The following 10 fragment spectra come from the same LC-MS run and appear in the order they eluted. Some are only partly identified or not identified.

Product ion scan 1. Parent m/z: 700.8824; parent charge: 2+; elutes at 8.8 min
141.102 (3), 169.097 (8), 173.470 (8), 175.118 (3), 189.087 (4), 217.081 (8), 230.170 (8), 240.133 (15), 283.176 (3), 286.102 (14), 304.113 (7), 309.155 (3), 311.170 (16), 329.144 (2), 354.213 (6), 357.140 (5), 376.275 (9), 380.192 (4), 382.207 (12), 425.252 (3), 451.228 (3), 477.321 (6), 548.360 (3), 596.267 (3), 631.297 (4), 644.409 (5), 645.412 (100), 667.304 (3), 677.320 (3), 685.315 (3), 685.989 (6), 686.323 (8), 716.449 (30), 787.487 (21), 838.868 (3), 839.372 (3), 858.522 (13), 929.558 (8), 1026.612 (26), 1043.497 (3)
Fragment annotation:
376.275  y1 +K(+229.16)
477.321  y2 +T
548.360  y3 +A
645.412  y4 +P
716.449  y5 +A
787.487  y6 +A
858.522  y7 +A
929.558  y8 +A
1026.612  y9 +P
217.081  b2 +SE
304.113  b3 +S
685.315  b8
286.102  b3-H2O
357.140  b4-H2O
596.267  b7-H2O
667.304  b8-H2O
189.087  a2
141.102  int AP-CO
169.097  int AP
240.133  int APA
311.170  int APAA
382.207  int PAAAA
230.170  cleaved tag
Ranking:
  SESAPAAAAPATK(+229.16) | confident
Elemental formula: C57[13C]4H102N15[15N]O21 | Cleavages seen: 11 of 12

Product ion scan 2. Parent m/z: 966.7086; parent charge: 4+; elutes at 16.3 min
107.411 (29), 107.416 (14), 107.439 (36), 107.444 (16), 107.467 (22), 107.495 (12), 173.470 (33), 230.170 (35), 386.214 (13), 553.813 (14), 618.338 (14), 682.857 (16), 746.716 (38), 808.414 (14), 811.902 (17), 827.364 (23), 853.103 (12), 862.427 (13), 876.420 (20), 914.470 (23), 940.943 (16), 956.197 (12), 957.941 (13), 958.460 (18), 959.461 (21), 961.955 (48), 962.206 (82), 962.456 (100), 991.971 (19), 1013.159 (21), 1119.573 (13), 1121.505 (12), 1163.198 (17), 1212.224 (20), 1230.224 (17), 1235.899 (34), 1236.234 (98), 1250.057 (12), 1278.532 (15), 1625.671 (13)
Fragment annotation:
827.364  y9
1278.532  y14
1625.671  y17 +PSY
991.971  y18++ +K(+229.16)
1250.057  y22++
553.813  b6++
618.338  b7++ +E
682.857  b8++ +E
811.902  b10++ +EE
876.420  b11++ +E
940.943  b12++ +E
1119.573  b13++ +K(+229.16)
746.716  b13+++
862.427  b16+++ +PSY
958.460  b20+++
1230.224  b29+++
961.955  parent-H2O++++
962.206  parent-NH3++++
230.170  cleaved tag
962.456  parent-NH3++++ isotope
Ranking:
  (+229.16)-FGK(+229.16)GEEEEEEEEK(+229.16)PSYSSGGYGGSSSGYGR picked at isotope +1 | probable
Elemental formula: C157[13C]12H251N38[15N]3O62 | Cleavages seen: 11 of 29

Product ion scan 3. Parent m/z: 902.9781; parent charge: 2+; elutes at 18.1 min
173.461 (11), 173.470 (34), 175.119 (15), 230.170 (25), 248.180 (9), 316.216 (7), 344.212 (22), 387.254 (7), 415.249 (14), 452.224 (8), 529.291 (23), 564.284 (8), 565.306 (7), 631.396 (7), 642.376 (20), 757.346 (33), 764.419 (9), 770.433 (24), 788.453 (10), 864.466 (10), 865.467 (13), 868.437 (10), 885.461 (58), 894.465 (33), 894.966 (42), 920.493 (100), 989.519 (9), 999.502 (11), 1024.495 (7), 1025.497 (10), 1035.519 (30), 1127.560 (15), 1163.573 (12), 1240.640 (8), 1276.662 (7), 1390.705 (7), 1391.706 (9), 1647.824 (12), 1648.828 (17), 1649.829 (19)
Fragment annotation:
175.119  y1 +R
452.224  y3 +NY
565.306  y4 +I
920.493  y7 +NQI
1035.519  y8 +N(+0.98)
1163.573  y9 +Q
1276.662  y10 +L
1390.705  y11 +N
344.212  b1 +(+229.16)-N
415.249  b2 +A
529.291  b3 +N
642.376  b4 +L
770.433  b5 +Q
885.461  b6 +N(+0.98)
999.502  b7 +N
1127.560  b8 +Q
1240.640  b9 +I
868.437  b6-NH3
316.216  a1
387.254  a2
894.465  parent-NH3++
230.170  cleaved tag
894.966  parent-NH3++ isotope
1391.706  y11 isotope
Ranking:
  (+229.16)-NANLQN(+0.98)NQIINYR | confident
Elemental formula: C74[13C]4H126N23[15N]O25 | Cleavages seen: 11 of 12

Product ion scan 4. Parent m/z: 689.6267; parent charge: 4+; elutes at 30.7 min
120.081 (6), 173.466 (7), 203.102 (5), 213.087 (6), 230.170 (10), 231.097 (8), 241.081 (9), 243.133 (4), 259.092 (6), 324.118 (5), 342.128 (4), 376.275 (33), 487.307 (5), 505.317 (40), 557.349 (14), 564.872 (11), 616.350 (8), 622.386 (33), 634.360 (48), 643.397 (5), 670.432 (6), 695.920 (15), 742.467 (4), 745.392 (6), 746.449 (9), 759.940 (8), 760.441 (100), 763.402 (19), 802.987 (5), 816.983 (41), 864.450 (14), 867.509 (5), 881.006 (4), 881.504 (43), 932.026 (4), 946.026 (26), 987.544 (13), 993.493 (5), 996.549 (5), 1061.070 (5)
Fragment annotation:
376.275  y1 +K(+229.16)
505.317  y2 +E
634.360  y3 +E
763.402  y4 +E
864.450  y5 +T
993.493  y6 +E
557.349  b3 +(+229.16)-LVD
670.432  b4 +I
564.872  b6++ +TK(+229.16)
622.386  b7++ +D
695.920  b8++ +F
760.441  b9++ +E
816.983  b10++ +I
881.504  b11++ +E
946.026  b12++ +E
996.549  b13++ +T
1061.070  b14++ +E
487.307  y2-H2O
616.350  y3-H2O
745.392  y4-H2O
987.544  b13-H2O++
203.102  int ET-CO
213.087  int ET-H2O
231.097  int ET
241.081  int EE-H2O
243.133  int EI
259.092  int EE
120.081  Imm-F
230.170  cleaved tag
Ranking:
  (+229.16)-LVDITK(+229.16)DFEIEETEEEK(+229.16) picked at isotope +1 | confident
Elemental formula: C114[13C]12H203N22[15N]3O42 | Cleavages seen: 13 of 16

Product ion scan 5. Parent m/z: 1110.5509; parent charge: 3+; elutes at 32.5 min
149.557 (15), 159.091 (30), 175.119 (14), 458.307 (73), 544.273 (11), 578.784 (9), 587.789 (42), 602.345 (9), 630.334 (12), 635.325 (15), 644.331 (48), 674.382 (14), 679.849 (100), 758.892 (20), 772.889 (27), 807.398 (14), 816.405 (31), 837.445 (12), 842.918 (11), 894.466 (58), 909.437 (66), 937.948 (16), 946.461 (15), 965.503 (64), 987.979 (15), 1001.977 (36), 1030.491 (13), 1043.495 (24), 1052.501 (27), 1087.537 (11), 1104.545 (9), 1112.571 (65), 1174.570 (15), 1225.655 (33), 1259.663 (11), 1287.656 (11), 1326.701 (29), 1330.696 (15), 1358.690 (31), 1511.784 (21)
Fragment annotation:
175.119  y1 +R
458.307  y4 +GII
674.382  y6 +TD
837.445  y7 +Y
894.466  y8 +G
965.503  y9 +A
1112.571  y10 +F
1225.655  y11 +L
1326.701  y12 +T
1511.784  y14 +GQ
602.345  b3 +(+229.16)-SRE
1087.537  b7
544.273  b7++
1174.570  b8 +S
587.789  b8++
1287.656  b9 +L
644.331  b9++
1358.690  b10 +A
679.849  b10++
772.889  b11++ +W
816.405  b12++ +S
909.437  b14++ +AD
937.948  b15++ +G
1001.977  b16++ +Q
1052.501  b17++ +T
578.784  b8-H2O++
635.325  b9-H2O++
807.398  b12-H2O++
842.918  b13-H2O++
1043.495  b17-H2O++
1259.663  a9
1330.696  a10
1104.545  parent-NH3+++
159.091  Imm-W
Ranking:
  (+229.16)-SREPEC(+57.02)VSLAWSADGQTLFAGYTDGIIR picked at isotope +1 | confident
Elemental formula: C143[13C]4H227N38[15N]O47S | Cleavages seen: 18 of 27

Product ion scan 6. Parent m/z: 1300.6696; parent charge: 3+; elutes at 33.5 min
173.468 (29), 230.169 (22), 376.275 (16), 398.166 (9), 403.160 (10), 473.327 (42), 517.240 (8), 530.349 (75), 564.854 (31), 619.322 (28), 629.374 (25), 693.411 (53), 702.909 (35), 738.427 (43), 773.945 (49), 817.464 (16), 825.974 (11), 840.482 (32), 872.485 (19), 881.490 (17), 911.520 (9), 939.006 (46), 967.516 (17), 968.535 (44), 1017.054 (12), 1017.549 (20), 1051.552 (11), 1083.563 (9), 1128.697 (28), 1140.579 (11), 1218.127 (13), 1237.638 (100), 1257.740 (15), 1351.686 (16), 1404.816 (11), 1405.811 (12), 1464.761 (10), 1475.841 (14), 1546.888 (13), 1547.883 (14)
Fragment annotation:
376.275  y1 +K(+229.16)
473.327  y2 +P
530.349  y3 +G
693.411  y4 +Y
840.482  y5 +F
911.520  y6 +A
968.535  y7 +G
1083.563  y8 +D
1140.579  y9 +G
1237.638  y10 +P
619.322  y10++
1351.686  y11 +N
1464.761  y12 +L
1128.697  b6
564.854  b6++
1257.740  b7 +E
629.374  b7++
1404.816  b8 +F
702.909  b8++
1475.841  b9 +A
738.427  b9++
1546.888  b10 +A
773.945  b10++
817.464  b11++ +S
881.490  b12++ +Q
939.006  b13++ +N(+0.98)
967.516  b14++ +G
1017.054  b15++ +V
1218.127  b18++ +SWE
872.485  b12-H2O++
1051.552  b16-H2O++
398.166  int PGDGA
403.160  int SWE
230.169  cleaved tag
1017.549  b15++ isotope
1405.811  b8 isotope
1547.883  b10 isotope
Ranking:
  (+229.16)-LK(+229.16)EALDEFAASQN(+0.98)GVSWELNPGDGAFYGPK(+229.16) picked at isotope +1 | probable
Elemental formula: C169[13C]12H271N38[15N]3O54 | Cleavages seen: 22 of 29

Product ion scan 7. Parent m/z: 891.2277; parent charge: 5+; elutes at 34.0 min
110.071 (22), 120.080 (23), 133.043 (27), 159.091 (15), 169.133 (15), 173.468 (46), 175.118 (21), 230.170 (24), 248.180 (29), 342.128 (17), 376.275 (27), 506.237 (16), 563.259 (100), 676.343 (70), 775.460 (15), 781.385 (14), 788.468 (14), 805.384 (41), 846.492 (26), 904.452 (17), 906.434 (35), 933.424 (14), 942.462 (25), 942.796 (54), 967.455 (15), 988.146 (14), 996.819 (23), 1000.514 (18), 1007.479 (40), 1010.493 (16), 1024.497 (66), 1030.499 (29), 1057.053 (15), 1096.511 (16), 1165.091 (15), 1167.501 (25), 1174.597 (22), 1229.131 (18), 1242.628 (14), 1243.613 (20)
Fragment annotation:
175.118  y1 +R
506.237  y4 +EMA
563.259  y5 +G
676.343  y6 +L
805.384  y7 +E
906.434  y8 +T
1007.479  y9 +T
1167.501  y10 +C(+57.02)
1000.514  b15++
1057.053  b16++ +L
1242.628  b19++ +FSH
942.462  b22+++ +PED
996.819  b23+++ +Y
1030.499  b24+++ +T
1165.091  b18-H2O++
342.128  int PED
110.071  Imm-H
120.080  Imm-F
133.043  Imm-C(cam)
159.091  Imm-W
230.170  cleaved tag
942.796  b22+++ isotope
Ranking:
  (+229.16)-GPIDFH(+57.02)EFIGDSWVILFSHPEDYTPVC(+57.02)TTELGEMAR | unlikely
  (+229.16)-GPID(+57.02)FHEFIGDSWVILFSHPEDYTPVC(+57.02)TTELGEMAR | unlikely

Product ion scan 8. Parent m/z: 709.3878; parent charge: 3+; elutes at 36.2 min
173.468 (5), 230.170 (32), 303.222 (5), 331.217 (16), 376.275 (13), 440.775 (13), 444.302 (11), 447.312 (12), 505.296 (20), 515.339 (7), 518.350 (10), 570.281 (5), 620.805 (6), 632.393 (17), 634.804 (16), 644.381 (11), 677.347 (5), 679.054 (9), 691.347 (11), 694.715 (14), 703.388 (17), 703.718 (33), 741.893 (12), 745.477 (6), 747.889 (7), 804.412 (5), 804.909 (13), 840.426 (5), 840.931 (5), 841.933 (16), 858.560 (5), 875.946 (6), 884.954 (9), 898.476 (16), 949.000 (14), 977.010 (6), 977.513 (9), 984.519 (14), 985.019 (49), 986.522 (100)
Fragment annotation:
376.275  y1 +K(+229.16)
447.312  y2 +A
518.350  y3 +A
632.393  y4 +N
745.477  y5 +I
858.560  y6 +L
505.296  y7++ +E(+21.98)
741.893  y11++
841.933  y13++ +AE
898.476  y14++ +I
331.217  b1 +(+229.16)-T
444.302  b2 +I
515.339  b3 +A
644.381  b4 +E
804.412  b5 +C(+57.02)
303.222  a1
703.388  parent-H2O+++
703.718  parent-NH3+++
230.170  cleaved tag
Ranking:
  (+229.16)-TIAEC(+57.02)LAEELINAAK(+229.16) with a sodium ion in place of a proton (+21.982 Da); the site is not settled | probable

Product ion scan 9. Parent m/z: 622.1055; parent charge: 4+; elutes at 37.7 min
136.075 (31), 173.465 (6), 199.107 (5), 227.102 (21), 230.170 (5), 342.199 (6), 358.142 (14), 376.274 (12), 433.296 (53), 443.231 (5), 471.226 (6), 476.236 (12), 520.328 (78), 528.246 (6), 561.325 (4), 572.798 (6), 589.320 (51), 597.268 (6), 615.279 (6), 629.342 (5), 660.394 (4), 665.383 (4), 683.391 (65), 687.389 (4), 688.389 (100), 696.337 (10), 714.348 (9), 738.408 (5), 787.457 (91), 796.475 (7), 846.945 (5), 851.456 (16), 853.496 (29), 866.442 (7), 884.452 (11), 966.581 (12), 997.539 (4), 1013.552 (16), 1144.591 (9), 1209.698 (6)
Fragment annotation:
376.274  y1 +K(+229.16)
433.296  y2 +G
520.328  y3 +S
683.391  y4 +Y
342.199  y4++
796.475  y5 +I
853.496  y6 +G
966.581  y7 +I
1209.698  y10 +GSV
476.236  b2 +(+229.16)-DM
589.320  b3 +I
688.389  b4 +V
787.457  b5 +V
1013.552  b7 +PE
665.383  y4-H2O
561.325  a3
660.394  a4
199.107  int PE-CO
227.102  int PE
136.075  Imm-Y
230.170  cleaved tag
Ranking:
  (+229.16)-DMIVVPEM(+15.99)IGSVIGIYSGK(+229.16) picked at isotope +3 | probable
Elemental formula: C106[13C]8H190N22[15N]2O32S2 | Cleavages seen: 13 of 18

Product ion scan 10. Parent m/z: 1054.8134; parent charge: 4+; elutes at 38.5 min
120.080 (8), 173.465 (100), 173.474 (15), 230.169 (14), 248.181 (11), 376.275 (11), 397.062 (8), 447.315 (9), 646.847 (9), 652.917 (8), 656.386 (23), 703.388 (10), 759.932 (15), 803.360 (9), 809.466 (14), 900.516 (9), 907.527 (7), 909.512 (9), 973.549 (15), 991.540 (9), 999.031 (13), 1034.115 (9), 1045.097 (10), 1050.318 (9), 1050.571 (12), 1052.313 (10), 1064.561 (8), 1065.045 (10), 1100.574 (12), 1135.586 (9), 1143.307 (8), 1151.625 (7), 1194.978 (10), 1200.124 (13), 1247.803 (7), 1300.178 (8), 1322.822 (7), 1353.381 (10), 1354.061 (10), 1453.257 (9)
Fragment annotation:
376.275  y1 +K(+229.16)
656.386  y7++
999.031  y14++
1064.561  y15++ +M
1135.586  y17++ +AA
1200.124  y18++ +Q(+0.98)
1300.178  y20++ +TV
1194.978  y27+++
646.847  b8++
703.388  b9++ +L
759.932  b10++ +L
809.466  b11++ +V
909.512  b13++ +TV
1045.097  b16++ +Q(+0.98)AA
1453.257  b24++
900.516  b13-H2O++
1050.318  parent-H2O++++
1050.571  parent-NH3++++
120.080  Imm-F
230.169  cleaved tag
Ranking:
  (+229.16)-AAFDEGK(+229.16)DLLVTVQ(+0.98)AAMGEEAAIDFK(+229.16)ENTSK(+229.16) | possible
  (+229.16)-AAFDEGK(+229.16)DLLVTVQAAMGEEAAIDFK(+229.16)ENTSK(+229.16) picked at isotope +1 | unlikely

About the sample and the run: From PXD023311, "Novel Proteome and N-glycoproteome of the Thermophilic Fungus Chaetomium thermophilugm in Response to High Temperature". Sample source (organism): Thermochaetoides thermophila. Conditions of this sample: strain: CGMCC 3.17990; material: mycelium; medium: CCM medium; time: 3 days growth; temperature: 30, 50 and 55 °C mixed in one TMT set; fraction: 4. The enzyme used for digestion was trypsin. Precursors were fragmented using HCD; instrument: Q Exactive Plus.